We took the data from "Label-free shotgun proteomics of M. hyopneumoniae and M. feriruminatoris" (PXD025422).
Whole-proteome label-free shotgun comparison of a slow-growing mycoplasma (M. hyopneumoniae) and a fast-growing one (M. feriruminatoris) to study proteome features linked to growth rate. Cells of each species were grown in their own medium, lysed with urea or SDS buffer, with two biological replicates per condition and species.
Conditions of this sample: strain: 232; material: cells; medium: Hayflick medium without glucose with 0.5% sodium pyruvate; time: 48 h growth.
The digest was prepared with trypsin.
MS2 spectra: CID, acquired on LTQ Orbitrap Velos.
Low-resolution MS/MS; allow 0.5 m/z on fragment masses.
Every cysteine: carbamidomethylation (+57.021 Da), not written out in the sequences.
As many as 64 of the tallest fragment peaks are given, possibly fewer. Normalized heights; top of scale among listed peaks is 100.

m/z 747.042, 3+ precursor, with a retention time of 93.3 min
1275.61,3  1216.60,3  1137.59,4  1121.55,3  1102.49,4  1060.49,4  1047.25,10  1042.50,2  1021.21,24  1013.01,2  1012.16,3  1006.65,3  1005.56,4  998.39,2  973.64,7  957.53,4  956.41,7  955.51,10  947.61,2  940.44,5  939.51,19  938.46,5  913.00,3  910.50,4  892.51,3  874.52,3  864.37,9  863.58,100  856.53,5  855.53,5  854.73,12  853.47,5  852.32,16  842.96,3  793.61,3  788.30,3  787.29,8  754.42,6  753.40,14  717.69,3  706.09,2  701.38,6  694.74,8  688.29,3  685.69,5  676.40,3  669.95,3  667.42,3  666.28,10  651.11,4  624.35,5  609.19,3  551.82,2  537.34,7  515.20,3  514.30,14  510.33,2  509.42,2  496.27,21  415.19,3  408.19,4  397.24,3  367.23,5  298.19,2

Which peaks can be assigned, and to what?
b4-H2O = 397.24, y3 = 408.19, b4 = 415.19, b5-H2O = 496.27, b5 = 514.30, b5 M+1 = 515.20, y4 = 537.34, y9^2 = 551.82, y5 = 666.28, y5 M+1 = 667.42, y6 = 753.40, y6 M+1 = 754.42, y7 or b16^2 = 852.32, y15-H2O^2 = 854.73, y15^2 = 863.58, b9-H2O = 892.51, b9 = 910.50, y16^2 = 913.00, y8 = 939.51, y8 M+1 = 940.44, b18^2 = 973.64, b10-H2O = 1005.56, b10-H2O M+1 = 1006.65, y18^2 = 1021.21, b19^2 = 1047.25, y9 = 1102.49, b11 = 1137.59, y10 = 1216.60

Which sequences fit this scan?
VVESVPADLLNYSVSEENFK
Confidence in the match: 99%
Not ruled out: none